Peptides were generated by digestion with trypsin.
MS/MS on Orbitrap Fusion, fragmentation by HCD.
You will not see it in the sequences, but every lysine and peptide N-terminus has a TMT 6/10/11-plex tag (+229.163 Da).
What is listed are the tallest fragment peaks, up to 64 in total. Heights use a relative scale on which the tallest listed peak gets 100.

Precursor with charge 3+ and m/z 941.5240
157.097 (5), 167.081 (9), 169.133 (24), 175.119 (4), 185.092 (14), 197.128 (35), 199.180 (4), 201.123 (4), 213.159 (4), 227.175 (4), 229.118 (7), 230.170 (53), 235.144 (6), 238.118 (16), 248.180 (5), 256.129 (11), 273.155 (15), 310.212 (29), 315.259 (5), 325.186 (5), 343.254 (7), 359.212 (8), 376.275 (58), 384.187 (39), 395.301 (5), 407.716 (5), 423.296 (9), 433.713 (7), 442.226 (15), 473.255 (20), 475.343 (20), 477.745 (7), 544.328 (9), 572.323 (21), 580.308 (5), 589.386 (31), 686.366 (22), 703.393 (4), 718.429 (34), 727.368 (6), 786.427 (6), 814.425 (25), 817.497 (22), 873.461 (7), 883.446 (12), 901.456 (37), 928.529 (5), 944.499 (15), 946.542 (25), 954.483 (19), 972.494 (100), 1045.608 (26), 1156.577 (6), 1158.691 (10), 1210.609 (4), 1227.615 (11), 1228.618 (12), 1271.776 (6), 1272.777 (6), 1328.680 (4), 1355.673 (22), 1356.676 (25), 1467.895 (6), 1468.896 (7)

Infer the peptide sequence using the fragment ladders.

The precursor appears at m/z 941.5240 with charge 3+; its neutral mass is 2821.550 Da.

y series read C-terminus first; origin at water plus a proton (19.018):
y1 376.275: +357.257 = K(+229.16)
y2 475.343: +99.068 = V
y3 589.386: +114.043 = N
y4 718.429: +129.043 = E
y5 817.497: +99.068 = V
y6 946.542: +129.045 = E
y7 1045.608: +99.066 = V
y8 1158.691: +113.083 = L/I
y9 1271.776: +113.085 = L/I
y11 1467.895: +196.119 = possibly P + V
Between the last y ion and the whole peptide (MH+): 1354.66 = an unresolved gap

b ladder (N-terminus first), start = proton (1.007):
b1 359.212: +358.205 = E with the terminal +229.16
b2 473.255: +114.043 = N
b3 572.323: +99.068 = V
b4 686.366: +114.043 = N
b5 814.425: +128.059 = Q
b6 901.456: +87.031 = S
b7 972.494: +71.038 = A
b9 1156.577: +184.083 = possibly P + S
b10 1227.615: +71.038 = A
b11 1355.673: +128.058 = Q

Together the steps give ENVNQSA<gap 184.083>AQ<gap 196.119>LLVEVENVK, with each open stretch written as its mass. L stands for leucine or isoleucine, which have the same mass.

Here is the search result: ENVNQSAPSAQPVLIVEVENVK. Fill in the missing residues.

The gap of 184.083 is PS, calculated 184.085.
The gap of 196.119 is PV, calculated 196.121.
Peptide mass: 2821.559 Da (calculated).

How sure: near certain, 99%
Assigned peaks:
m/z 972.49: b7
m/z 376.28: y1
m/z 230.17: intact tag
m/z 384.19: internal QSAP
m/z 901.46: b6
m/z 197.13: internal PV
m/z 718.43: y4
m/z 589.39: y3
m/z 310.21: internal PVL
m/z 1045.61: y7
m/z 814.43: b5
m/z 946.54: y6
m/z 1356.68: b11 13C
m/z 169.13: internal PV-28
m/z 817.50: y5
m/z 686.37: b4
m/z 1355.67: b11
m/z 572.32: b3
m/z 475.34: y2
m/z 473.26: b2
m/z 954.48: b7-18
m/z 238.12: internal SAP-18
m/z 442.23: internal VENV
m/z 944.50: a7
m/z 185.09: internal PS
m/z 1228.62: b10 13C
m/z 883.45: b6-18
m/z 1227.62: b10
m/z 256.13: internal SAP
m/z 1158.69: y8
m/z 423.30: internal PVLI
m/z 167.08: internal PS-18
m/z 544.33: a3
m/z 359.21: b1
m/z 229.12: internal VE
m/z 1468.90: y11 13C
m/z 873.46: a6
m/z 1272.78: y9 13C
m/z 1467.90: y11
m/z 1156.58: b9
m/z 786.43: a5
m/z 1271.78: y9
m/z 325.19: internal QPV
m/z 928.53: y6-18
m/z 157.10: internal PS-28
m/z 580.31: internal PSAQPV
m/z 213.16: internal VL
m/z 201.12: internal VE-28
m/z 199.18: internal LI-28
m/z 227.18: internal LI